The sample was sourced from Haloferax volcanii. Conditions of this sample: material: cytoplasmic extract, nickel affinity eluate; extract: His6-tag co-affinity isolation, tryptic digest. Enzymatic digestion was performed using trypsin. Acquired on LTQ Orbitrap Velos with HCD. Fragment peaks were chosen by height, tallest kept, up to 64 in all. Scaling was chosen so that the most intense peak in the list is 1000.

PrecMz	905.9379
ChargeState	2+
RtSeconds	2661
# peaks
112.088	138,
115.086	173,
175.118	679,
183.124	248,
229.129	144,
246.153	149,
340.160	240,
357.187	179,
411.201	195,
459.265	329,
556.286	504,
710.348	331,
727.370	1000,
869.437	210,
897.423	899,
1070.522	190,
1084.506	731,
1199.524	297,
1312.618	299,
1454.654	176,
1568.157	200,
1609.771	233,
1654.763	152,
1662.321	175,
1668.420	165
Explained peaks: 175.118 -> y1 | 246.153 -> y2 | 459.265 -> y5 | 556.286 -> y6 | 1084.506 -> y12 | 1199.524 -> y13 | 1312.618 -> y14 | 1654.763 -> y18 | 357.187 -> b3 | 727.370 -> b7 | 869.437 -> b9 | 229.129 -> y2-NH3 | 340.160 -> b3-NH3 | 411.201 -> b4-NH3 | 710.348 -> b7-NH3 | 897.423 -> prec-NH3^2 | 112.088 -> Imm-R-NH3
Leading candidate: RAEAAIDAAAEADD[Dehydrated]AAAAR
P(correct): 90%
Alternatives: none in contention
Elemental formula: C73H119N25O29; Precursor mass error: +0.4 ppm; Explained intensity: 81%; Bonds covered: 10 of 18; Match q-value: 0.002; Neutral mass: 1809.861 Da